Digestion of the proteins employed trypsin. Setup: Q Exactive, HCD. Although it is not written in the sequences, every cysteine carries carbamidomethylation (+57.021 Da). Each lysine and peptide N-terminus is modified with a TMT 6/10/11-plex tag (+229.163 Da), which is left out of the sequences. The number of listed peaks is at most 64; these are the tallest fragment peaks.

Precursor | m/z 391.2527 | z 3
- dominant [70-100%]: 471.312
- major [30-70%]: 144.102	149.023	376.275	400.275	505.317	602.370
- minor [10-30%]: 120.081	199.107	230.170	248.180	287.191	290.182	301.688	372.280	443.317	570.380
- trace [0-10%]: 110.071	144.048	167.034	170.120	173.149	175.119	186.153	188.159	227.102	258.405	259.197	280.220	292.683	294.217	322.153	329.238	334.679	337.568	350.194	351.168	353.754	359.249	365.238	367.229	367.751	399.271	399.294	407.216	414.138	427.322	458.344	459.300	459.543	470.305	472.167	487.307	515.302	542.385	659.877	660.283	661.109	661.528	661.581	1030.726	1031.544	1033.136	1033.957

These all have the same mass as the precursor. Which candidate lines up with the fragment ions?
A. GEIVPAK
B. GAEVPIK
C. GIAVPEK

C
b and y ions matched in the spectrum: 2 for A, 2 for B and 8 for C.

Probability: 0.99
Annotation:
int. PE-CO: 199.107
int. PE: 227.102
cleaved tag: 230.170
a1: 259.197
b1: 287.191
y3-H2O^2: 292.683
y3^2: 301.688
y1-NH3: 359.249
a2: 372.280
y1: 376.275
b2: 400.275
a3: 443.317
b3: 471.312
y2-H2O: 487.307
y2: 505.317
a4: 542.385
b4: 570.380
y3: 602.370